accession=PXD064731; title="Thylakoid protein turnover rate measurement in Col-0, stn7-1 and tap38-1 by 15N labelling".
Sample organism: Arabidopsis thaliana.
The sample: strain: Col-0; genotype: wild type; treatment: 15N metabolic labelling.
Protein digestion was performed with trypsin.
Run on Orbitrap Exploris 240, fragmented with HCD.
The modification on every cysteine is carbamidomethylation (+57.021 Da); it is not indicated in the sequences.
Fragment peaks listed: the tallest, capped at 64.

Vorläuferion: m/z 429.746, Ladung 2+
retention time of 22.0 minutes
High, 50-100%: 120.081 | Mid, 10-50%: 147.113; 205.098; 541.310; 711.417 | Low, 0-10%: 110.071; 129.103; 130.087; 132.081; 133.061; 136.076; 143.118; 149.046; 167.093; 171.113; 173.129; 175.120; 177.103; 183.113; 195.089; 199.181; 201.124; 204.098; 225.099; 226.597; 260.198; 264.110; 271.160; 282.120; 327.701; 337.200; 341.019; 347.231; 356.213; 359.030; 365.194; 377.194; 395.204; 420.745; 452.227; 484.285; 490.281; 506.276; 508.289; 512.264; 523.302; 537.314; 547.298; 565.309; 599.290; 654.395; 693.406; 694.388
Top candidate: FGIGHSIK
Confidence: very high, 99%
Mods: none
Elemental formula: C40H63N11O10
Matched intensity: 88%
Backbone bonds with an ion: 7 of 7
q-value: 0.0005
Measured neutral mass: 857.477 Da
Residues whose order the peaks leave open: none
Explained peaks:
y1 147.113
y2 260.198
y3 347.231
y4 484.285
y5 541.310
y5(2+) 271.160
y6 654.395
y6(2+) 327.701
y7 711.417
y7(2+) 356.213
b2 205.098
b5 512.264
b6 599.290
y1-H2O 129.103
y1-NH3 130.087
y5-H2O 523.302
y7-H2O 693.406
y7-NH3 694.388
a2 177.103
precursor-H2O(2+) 420.745
internal GI-CO 143.118
internal GH-CO 167.093
internal GI 171.113
internal SI-CO 173.129
internal SI-H2O 183.113
internal GH 195.089
internal SI 201.124
internal HS 225.099
internal GHS-H2O 264.110
internal GHS 282.120
internal GIGH 365.194
internal IGHS 395.204
imm H 110.071
imm F 120.081